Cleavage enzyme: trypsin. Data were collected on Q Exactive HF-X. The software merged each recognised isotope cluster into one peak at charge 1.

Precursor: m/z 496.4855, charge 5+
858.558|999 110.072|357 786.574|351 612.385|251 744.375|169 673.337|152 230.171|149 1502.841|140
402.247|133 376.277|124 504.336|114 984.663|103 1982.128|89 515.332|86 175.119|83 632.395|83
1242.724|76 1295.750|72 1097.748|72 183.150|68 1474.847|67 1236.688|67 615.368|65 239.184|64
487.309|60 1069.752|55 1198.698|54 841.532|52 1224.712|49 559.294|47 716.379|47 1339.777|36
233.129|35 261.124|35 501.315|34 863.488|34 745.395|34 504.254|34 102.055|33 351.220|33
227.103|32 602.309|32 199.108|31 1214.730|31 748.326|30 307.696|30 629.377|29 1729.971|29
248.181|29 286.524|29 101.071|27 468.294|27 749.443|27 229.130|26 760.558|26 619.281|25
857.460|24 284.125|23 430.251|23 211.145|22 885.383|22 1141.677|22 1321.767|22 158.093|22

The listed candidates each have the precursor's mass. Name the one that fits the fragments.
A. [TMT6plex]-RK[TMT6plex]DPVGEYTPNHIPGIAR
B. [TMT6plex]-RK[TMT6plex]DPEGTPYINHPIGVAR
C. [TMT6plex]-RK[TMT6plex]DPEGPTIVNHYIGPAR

Answer: B
Ion matches (b and y): 2 for A, 13 for B and 4 for C.

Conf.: 0.99
Matched peaks: 102.055 imm. E | 110.072 imm. H | 158.093 y1-NH3 | 175.119 y1 | 183.150 int(PI-CO) | 199.108 int(TP) | 211.145 int(PI) | 227.103 int(PE) | 229.130 y2-NH3 | 230.171 whole tag | 233.129 int(PY-CO) | 261.124 int(PY) | 284.125 int(PEG) | 402.247 y4 | 515.332 y5 | 612.385 y6 | 749.443 y7 | 841.532 b3-NH3 | 858.558 b3 | 863.488 y8 | 1141.677 b6 | 1214.730 a7 | 1224.712 b7-H2O | 1236.688 y11 | 1242.724 b7 | 1321.767 b8-H2O | 1339.777 b8 | 1474.847 a9 | 1502.841 b9 | 1729.971 b11